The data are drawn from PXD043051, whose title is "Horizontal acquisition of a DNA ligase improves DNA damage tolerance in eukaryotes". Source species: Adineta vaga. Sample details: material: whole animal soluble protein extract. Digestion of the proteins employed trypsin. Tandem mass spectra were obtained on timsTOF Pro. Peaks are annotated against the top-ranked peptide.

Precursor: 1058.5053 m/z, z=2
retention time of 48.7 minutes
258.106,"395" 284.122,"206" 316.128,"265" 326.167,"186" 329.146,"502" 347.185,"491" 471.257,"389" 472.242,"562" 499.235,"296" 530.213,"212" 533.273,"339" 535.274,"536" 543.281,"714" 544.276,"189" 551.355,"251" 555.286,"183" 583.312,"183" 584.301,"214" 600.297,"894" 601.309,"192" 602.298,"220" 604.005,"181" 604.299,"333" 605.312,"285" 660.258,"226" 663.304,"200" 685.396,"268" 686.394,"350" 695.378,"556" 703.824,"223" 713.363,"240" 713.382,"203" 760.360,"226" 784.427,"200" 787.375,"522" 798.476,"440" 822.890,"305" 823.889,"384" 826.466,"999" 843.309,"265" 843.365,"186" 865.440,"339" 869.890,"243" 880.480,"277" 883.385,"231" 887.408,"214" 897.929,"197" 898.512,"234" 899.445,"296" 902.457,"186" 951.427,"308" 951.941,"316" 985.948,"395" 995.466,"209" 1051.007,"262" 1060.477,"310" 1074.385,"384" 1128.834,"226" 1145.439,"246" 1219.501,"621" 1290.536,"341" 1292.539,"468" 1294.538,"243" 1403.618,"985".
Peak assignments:
  533.273 y4
  604.299 y5
  899.445 y8
  1219.501 y10
  1290.536 y11
  1403.618 y12
  787.375 y14++
  822.890 y15++
  887.408 y16++
  951.427 y17++
  472.242 b4
  543.281 b5
  600.297 b6
  713.382 b7
  826.466 b8
  326.167 b3-NH3
  695.378 b7-H2O
  880.480 b9-NH3
  798.476 a8
  316.128 WE internal
  329.146 QEA internal
Suggested sequence: TLQEAGILAC(cam)C(cam)HSAAWEAK - 0.99
Molecular formula: C90H142N26O29S2
Explained intensity: 46%
Bond coverage: 11 of 18
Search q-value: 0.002
Precursor neutral mass: 2114.996 Da
Residues the ladder does not order: T1-L2, H12-A14, W16-K19